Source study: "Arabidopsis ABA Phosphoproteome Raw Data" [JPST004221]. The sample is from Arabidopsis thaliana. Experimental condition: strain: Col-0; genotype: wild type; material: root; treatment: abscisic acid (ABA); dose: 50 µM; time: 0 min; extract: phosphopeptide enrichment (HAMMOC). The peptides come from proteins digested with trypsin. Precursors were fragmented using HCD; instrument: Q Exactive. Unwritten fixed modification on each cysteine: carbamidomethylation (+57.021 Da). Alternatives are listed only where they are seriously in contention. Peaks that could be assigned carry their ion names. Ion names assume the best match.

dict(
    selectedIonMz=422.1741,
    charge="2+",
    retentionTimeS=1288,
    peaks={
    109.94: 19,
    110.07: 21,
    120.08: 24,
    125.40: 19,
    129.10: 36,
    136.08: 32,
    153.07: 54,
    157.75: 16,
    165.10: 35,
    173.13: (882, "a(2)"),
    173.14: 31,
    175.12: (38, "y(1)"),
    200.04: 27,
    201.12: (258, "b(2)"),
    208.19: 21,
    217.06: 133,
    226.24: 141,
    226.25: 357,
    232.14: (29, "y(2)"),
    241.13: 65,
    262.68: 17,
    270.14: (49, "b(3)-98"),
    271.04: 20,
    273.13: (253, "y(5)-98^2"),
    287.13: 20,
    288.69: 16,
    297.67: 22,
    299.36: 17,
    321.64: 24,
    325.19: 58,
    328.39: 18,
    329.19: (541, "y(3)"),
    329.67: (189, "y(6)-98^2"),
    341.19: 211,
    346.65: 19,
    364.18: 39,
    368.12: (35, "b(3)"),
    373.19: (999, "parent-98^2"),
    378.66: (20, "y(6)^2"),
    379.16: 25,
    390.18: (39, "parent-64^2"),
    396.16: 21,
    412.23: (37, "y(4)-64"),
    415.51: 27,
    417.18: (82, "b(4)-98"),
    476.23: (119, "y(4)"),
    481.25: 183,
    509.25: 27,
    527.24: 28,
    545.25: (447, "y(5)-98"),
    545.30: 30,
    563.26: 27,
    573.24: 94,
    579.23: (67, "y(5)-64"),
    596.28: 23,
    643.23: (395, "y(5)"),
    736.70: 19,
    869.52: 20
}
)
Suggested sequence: SLS(ph)M(ox)PGR
Certainty: very high
Competing matches: -
Chemical formula: C30H55N10O14PS; Residues the ladder does not order: none